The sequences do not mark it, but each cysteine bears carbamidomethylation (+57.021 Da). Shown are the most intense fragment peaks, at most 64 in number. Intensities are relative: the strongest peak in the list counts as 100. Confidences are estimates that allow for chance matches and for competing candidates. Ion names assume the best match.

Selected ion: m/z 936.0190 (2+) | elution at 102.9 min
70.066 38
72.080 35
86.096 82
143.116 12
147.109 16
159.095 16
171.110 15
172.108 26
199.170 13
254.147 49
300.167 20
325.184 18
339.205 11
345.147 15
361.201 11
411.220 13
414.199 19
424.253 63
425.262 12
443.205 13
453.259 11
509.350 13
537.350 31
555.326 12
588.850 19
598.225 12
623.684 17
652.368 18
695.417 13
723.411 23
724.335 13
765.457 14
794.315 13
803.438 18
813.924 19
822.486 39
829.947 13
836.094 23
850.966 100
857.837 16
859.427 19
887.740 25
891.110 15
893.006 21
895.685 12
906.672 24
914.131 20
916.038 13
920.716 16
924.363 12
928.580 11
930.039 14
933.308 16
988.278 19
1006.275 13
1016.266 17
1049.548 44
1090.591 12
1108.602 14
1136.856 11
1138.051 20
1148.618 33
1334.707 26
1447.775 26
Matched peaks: [(850.966, "y15^2"), (86.096, "Imm-L/I"), (424.253, "b5"), (254.147, "int. PGV"), (1049.548, "y9"), (822.486, "b8"), (70.066, "Imm-P"), (72.080, "Imm-V"), (1148.618, "y10"), (1447.775, "y12"), (1334.707, "y11"), (723.411, "b7"), (300.167, "int. LW"), (325.184, "b4"), (171.110, "b2"), (143.116, "a2")]
Peptide call: GLPGVLWVLPDSYIDVK
Estimated confidence: probable
Elemental formula: C90H139N19O24
Calculated mass: 1870.0240 Da
Matched intensity: 45%
Bonds covered: 6 of 16
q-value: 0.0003
Protein match: MORF/ORRM1/DAG-like MORF domain-containing protein (L484_021132, W9RCG2)
Protein positions: 164-180
Measured neutral mass: 1870.023 Da

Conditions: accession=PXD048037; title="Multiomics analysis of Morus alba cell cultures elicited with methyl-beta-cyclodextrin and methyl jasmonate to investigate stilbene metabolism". The sample was taken from Morus alba. Sample conditions: material: suspension culture cells; extract: total protein, phenol extraction, tryptic digest. Protease for the digest: trypsin. Mass spectrometer 6550 iFunnel Q-TOF LC/MS, fragmentation CID.